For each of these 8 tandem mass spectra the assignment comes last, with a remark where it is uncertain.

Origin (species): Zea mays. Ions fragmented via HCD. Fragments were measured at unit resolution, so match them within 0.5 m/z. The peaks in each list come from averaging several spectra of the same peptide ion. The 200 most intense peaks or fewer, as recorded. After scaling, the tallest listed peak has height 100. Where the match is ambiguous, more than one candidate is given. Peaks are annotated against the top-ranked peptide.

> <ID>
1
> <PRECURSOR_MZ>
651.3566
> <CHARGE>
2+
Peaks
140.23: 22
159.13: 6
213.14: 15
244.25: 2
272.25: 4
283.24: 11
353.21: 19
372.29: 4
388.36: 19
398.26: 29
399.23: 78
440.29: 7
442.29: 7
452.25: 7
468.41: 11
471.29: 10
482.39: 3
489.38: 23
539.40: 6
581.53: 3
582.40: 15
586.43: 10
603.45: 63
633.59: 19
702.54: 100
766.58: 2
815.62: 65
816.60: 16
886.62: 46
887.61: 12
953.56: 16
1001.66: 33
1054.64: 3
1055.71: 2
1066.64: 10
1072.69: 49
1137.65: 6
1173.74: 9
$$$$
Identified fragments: 388.36: y4+ | 489.38: y5+ +T | 603.45: y6+ +N | 702.54: y7+ +V | 815.62: y8+ +L | 886.62: y9+ +A | 1001.66: y10+ +D | 1072.69: y11+ +A | 1173.74: y12+ +T | 471.29: y5-H2O+ | 586.43: y6-NH3+ | 1054.64: y11-H2O+ | 213.14: b2-NH3+ | 283.24: b3-H2O+ | 398.26: b4-H2O+ | 399.23: b4-NH3+ | 582.40: b6-H2O+ | 953.56: b10-H2O+ | 1066.64: b11-H2O+ | 1137.65: b12-H2O+ | 816.60: y8+ isotope | 887.61: y9+ isotope
Peptide matches:
1. QTADALVNTGLAK | 99%
Molecular formula: C55H96N16O20
Bond coverage: 9 of 12
Residues the ladder does not order: G10-K13

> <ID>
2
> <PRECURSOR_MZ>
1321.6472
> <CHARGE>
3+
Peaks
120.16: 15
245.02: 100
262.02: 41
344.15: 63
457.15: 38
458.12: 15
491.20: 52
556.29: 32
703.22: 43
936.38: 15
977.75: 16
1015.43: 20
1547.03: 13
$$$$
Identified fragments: 1015.43: y10+ | 262.02: b2+ +NF | 245.02: b2-NH3+ | 977.75: b25-H2O+++ or b16++ | 120.16: imm. F
Peptide matches:
1. NFYPGDKLPLWHDELEPQNSLLDILAAGNPDPM(+15.99)VQ | 55%
2. something else | 45%

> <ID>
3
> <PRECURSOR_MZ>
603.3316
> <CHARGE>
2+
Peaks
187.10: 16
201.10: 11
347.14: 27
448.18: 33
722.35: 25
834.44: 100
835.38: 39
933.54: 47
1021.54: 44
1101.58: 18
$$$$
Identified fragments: 347.14: y3+ +TVK | 448.18: y4+ +T | 834.44: y7+ +LC(+57.02)L | 933.54: y8+ +V | 835.38: y7+ isotope
Peptide matches:
1. NASVLC(+57.02)LTTVK | 90%
Molecular formula: C51H92N14O17S
Bond coverage: 4 of 10
Residues the ladder does not order: N1-S3, L5-L7, T9-K11

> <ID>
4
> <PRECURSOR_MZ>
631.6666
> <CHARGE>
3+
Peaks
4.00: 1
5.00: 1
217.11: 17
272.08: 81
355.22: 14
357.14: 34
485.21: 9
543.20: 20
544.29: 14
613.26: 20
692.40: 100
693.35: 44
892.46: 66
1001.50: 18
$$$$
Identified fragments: 692.40: y6+ | 892.46: y8+ +VT | 543.20: b6+ | 272.08: b6++ | 1001.50: b10+ | 693.35: y6+ isotope
Peptide matches:
1. LGGTVDDTELVTGLIFDK | 60%
2. something else | 40%

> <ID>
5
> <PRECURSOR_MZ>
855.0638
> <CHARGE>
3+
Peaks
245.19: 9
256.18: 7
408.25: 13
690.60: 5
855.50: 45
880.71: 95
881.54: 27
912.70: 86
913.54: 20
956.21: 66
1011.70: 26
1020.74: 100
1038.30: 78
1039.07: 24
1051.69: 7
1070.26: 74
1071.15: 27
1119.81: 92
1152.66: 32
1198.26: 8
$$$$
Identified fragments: 1051.69: y8+ | 912.70: y16++ | 956.21: y17++ +S | 1020.74: y18++ +E | 1070.26: y19++ +V | 1011.70: y18-H2O++ | 245.19: b2-NH3+ | 408.25: b3-NH3+
Peptide matches:
1. NFYVESPAVAGM(+15.99)TEEEVEAYRR | 60%
2. something else | 40%

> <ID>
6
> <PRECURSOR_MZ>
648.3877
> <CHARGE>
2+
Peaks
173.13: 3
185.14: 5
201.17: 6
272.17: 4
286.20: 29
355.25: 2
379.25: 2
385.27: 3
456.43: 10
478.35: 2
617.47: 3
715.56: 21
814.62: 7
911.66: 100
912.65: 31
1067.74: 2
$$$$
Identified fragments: 715.56: y6+ | 814.62: y7+ +V | 911.66: y8+ +P | 456.43: y8++ | 1067.74: y10+ +GV | 286.20: b3+ +LDG | 385.27: b4+ +V | 201.17: a2+ | 912.65: y8+ isotope
Peptide matches:
1. LDGVPVVTVQLR | 90%
Molecular formula: C58H102N16O17
Bond coverage: 5 of 11
Organism: Zea mays
Residues the ladder does not order: L1-D2, V7-R12

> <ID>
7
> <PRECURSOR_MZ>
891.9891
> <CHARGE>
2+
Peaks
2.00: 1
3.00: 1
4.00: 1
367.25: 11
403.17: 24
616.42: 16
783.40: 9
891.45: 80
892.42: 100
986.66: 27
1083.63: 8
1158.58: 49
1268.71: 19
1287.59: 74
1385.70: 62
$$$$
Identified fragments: 403.17: y3+ +IDR | 986.66: y8+ | 1385.70: y12+ | 1083.63: y9-NH3+ | 1268.71: y11-H2O+
Peptide matches:
1. LGNIVEGNTQLQIIDR | 60%
2. something else | 40%

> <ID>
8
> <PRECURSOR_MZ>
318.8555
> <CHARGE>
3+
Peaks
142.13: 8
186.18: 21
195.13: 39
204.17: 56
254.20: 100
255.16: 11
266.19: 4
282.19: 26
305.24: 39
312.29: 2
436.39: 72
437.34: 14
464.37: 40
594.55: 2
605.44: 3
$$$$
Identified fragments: 204.17: y2+ +GK | 305.24: y3+ +T | 254.20: b2+ +PR | 464.37: b4+ +PI | 186.18: y2-H2O+
Peptide matches:
1. PRPIWTGK | 99%
Molecular formula: C45H71N13O10
Bond coverage: 4 of 7
Residues the ladder does not order: P1-R2, P3-I4, G7-K8